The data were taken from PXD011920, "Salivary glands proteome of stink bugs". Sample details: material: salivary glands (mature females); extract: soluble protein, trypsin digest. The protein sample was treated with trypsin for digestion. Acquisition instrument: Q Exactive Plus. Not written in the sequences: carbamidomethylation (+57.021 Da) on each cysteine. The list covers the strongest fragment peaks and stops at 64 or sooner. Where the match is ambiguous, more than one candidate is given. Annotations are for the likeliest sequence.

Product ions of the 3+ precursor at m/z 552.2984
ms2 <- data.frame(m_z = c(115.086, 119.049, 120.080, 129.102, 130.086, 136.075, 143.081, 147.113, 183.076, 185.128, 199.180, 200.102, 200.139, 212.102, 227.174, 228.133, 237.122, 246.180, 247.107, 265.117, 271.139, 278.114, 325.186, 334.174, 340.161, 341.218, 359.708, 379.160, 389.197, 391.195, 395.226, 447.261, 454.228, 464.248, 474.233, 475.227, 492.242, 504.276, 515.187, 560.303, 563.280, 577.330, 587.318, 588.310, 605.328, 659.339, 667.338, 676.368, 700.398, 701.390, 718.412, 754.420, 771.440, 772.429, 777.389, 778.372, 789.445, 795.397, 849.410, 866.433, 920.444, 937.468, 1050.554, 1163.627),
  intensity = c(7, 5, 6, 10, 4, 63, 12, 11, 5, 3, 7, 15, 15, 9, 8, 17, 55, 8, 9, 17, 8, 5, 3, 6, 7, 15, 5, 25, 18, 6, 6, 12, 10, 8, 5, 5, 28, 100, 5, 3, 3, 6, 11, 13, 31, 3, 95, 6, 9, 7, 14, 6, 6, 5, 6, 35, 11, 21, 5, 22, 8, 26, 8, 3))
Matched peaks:
147.113 y1+ +K
246.180 y2+ +V
504.276 y6+
667.338 y7+ +Y
334.174 y7++
795.397 y8+ +Q
866.433 y9+ +A
937.468 y10+ +A
1050.554 y11+ +I
1163.627 y12+ +L
265.117 b2+ +TY
379.160 b3+ +N
492.242 b4+ +I
605.328 b5+ +L
718.412 b6+ +I
789.445 b7+ +A
129.102 y1-H2O+
130.086 y1-NH3+
777.389 y8-H2O+
778.372 y8-NH3+
389.197 y8-H2O++
849.410 y9-NH3+
920.444 y10-NH3+
247.107 b2-H2O+
474.233 b4-H2O+
587.318 b5-H2O+
700.398 b6-H2O+
701.390 b6-NH3+
771.440 b7-H2O+
772.429 b7-NH3+
237.122 a2+
464.248 a4+
577.330 a5+
115.086 internal-AA-CO
143.081 internal-AA
185.128 internal-IA
199.180 internal-IL-CO
200.102 internal-AQ
200.139 internal-NI-CO
227.174 internal-IL
228.133 internal-NI
271.139 internal-AAQ
278.114 internal-YN
341.218 internal-NIL
391.195 internal-YNI
136.075 Y immonium
Best match: TYNILIAAQYGGGSVK
Certainty: almost certain
Modifications: none | Error: +0.5 ppm | Cleavages seen: 11 of 15 | Precursor neutral mass: 1653.873 Da | Order not shown by the fragments: T1-Y2, G11-S14